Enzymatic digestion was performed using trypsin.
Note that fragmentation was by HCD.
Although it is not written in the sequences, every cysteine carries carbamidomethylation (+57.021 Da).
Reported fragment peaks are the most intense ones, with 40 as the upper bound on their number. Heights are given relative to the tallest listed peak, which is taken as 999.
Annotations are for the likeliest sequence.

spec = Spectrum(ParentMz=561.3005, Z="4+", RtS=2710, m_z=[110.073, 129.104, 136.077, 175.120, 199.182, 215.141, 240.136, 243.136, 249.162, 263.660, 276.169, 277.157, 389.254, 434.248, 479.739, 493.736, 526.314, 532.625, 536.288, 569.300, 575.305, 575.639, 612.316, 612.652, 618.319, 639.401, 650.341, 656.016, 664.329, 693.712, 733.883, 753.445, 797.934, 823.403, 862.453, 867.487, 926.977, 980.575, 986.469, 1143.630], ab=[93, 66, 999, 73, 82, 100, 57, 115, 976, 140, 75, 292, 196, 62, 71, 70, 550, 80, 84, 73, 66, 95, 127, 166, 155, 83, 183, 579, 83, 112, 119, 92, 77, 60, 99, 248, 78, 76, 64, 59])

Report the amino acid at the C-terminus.
Arginine (R).

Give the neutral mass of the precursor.
Mass (neutral) 2241.173 Da, computed as (m/z − 1.00728) × 4.

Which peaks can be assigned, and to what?
| m/z | ion |
|---|---|
| 136.077 | Y immonium |
| 249.162 | a2 |
| 656.016 | y16+++ |
| 526.314 | y4 |
| 277.157 | b2 |
| 867.487 | y7 |
| 389.254 | y3 |
| 618.319 | y15+++ |
| 263.660 | y4++ |
| 733.883 | y12++ |
| 243.136 | int(LE) |
| 693.712 | y17+++ |
| 215.141 | int(LT) |
| 862.453 | y14++ |
| 575.639 | y14+++ 13C |
| 110.073 | H immonium |
| 753.445 | y6 |
| 639.401 | y5 |
| 926.977 | y15++ |
| 797.934 | y13++ |
| 980.575 | y8 |
| 276.169 | y2 |
| 175.120 | y1 |
| 575.305 | y14+++ |
| 434.248 | y7++ |
| 1143.630 | y9 |

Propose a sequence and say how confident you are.
YLLEEKGHEYINNIHLTR
Posterior probability: 0.99